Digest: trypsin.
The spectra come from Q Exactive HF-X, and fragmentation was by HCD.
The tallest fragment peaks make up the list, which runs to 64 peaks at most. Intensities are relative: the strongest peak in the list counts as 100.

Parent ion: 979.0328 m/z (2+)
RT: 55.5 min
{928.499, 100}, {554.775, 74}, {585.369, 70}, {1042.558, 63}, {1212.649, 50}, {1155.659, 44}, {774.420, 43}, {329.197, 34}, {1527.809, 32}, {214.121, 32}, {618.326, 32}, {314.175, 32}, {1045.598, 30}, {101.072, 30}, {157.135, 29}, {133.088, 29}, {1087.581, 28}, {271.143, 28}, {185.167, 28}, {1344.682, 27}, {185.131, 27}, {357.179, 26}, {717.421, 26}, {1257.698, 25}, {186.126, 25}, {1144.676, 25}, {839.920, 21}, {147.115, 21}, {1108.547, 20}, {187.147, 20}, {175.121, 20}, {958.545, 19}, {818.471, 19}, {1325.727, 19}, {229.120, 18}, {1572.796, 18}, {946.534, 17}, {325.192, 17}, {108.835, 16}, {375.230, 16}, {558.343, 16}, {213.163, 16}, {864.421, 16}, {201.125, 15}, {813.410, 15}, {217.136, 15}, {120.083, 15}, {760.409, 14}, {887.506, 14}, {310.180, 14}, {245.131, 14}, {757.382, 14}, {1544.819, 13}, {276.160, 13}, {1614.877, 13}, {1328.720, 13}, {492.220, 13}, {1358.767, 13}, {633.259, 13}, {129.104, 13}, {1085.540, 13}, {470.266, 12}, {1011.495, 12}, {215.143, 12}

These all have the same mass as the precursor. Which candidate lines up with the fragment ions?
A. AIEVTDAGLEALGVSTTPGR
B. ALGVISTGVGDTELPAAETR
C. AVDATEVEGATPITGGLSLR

A, i.e. AIEVTDAGLEALGVSTTPGR.

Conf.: 99%
Labelled peaks: y8 = 774.42, y3 = 329.20, b16 = 1527.81, y6 = 618.33, b3 = 314.18, a2 = 157.14, y11 = 1087.58, b2 = 185.13, y13 = 1257.70, y1 = 175.12, y10 = 958.55, y9 = 887.51, b8 = 757.38, y16 = 1544.82, y14 = 1328.72
Looks chimeric with: DLQLEDVVVQTPVATTTK, 2+, precursor 979.04. Ions: y1 = 147.12, b2 = 229.12, b3 = 357.18, b4 = 470.27, y7 = 717.42, b7 = 813.41, y8 = 818.47, y9 = 946.53, y10 = 1045.60, y11 = 1144.68, y13 = 1358.77